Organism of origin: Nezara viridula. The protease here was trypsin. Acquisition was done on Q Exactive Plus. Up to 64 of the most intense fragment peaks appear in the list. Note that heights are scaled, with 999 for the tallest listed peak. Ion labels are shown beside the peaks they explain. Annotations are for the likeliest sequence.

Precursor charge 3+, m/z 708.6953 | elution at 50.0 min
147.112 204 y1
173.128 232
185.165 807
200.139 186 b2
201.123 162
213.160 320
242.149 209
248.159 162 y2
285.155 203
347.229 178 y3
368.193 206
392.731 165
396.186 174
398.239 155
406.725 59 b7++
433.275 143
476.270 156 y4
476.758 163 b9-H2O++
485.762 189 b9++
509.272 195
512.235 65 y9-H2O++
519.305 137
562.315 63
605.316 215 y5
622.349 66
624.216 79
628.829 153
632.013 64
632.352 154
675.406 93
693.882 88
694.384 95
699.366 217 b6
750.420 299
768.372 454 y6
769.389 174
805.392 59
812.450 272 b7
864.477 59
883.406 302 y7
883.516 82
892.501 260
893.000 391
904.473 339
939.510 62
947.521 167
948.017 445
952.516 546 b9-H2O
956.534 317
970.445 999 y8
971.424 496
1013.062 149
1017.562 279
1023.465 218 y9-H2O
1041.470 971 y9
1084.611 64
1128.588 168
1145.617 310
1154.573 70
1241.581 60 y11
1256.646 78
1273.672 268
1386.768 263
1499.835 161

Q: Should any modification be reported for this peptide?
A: The answer is no.

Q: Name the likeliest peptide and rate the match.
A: AKLEQELASIASDYEEVTK [firm, 99%]
Probably mixed in: VLQGNILLQQLNDLESAKK (3+), giving b2 213.160, b4 398.239, y4 433.275, y5 562.315, y6 675.406, y8 904.473, y9 1017.562, y10 1145.617, y11 1273.672, y13 1499.835